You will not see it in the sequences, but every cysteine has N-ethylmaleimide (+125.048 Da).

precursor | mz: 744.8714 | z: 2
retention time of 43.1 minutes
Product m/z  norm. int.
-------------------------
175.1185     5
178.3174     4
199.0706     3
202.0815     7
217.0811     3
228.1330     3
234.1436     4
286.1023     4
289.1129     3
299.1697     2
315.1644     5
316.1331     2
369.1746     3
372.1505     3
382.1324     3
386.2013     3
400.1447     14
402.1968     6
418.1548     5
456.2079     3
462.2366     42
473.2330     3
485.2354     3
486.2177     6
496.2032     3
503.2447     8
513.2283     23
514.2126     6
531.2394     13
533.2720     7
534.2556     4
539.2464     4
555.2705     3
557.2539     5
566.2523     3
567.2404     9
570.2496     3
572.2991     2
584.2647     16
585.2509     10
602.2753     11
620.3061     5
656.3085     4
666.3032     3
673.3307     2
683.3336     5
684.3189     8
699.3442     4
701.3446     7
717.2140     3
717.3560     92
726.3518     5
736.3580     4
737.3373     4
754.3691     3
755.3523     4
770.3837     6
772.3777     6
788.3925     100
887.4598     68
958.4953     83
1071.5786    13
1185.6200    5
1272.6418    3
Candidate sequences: {"ESSNLAVAPSAPMSK": "99%"}
Modified residues: none; Elemental formula: C62H105N17O23S; Precursor error: -0.5 ppm; Intensity explained: 87%; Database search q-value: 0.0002; Protein match: Uncharacterized protein (FGENESH: predicted gene_2.436, A0A0K3CE06); Position in protein: 169-183; Taxon: Rhodotorula toruloides; Residues whose order the peaks leave open: E1-S2, P12-M13, S14-K15
Fragment assignments: 199.07 [b2-H2O]; 202.08 [int(SN)]; 217.08 [b2]; 228.13 [int(NL)]; 234.14 [y2]; 286.10 [b3-H2O]; 289.11 [int(SSN)]; 299.17 [int(NLA)]; 315.16 [int(SNL)]; 316.13 [int(PMS)]; 386.20 [int(SNLA)]; 400.14 [b4-H2O]; 402.20 [int(SSNL)]; 418.15 [b4]; 462.24 [y4]; 503.24 [a5]; 513.23 [b5-H2O]; 514.21 [b5-NH3]; 531.24 [b5]; 533.27 [y5]; 584.26 [b6-H2O]; 585.25 [b6-NH3]; 602.28 [b6]; 620.31 [y6]; 683.33 [b7-H2O]; 684.32 [b7-NH3]; 699.34 [y7-H2O]; 701.34 [b7]; 717.36 [y7]; 736.36 [parent-NH3++]; 754.37 [b8-H2O]; 755.35 [b8-NH3]; 770.38 [y8-H2O]; 772.38 [b8]; 788.39 [y8]; 887.46 [y9]; 958.50 [y10]; 1071.58 [y11]; 1185.62 [y12]; 1272.64 [y13]

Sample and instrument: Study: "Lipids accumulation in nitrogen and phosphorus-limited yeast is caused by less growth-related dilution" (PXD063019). The study covers Yarrowia lipolytica and Rhodotorula toruloides. Recorded for this sample: strain: IFO0880; material: cells; method: label-free data-dependent acquisition, Orbitrap Fusion Lumos. Peptides were generated by digestion with trypsin. Fragmentation mode: HCD.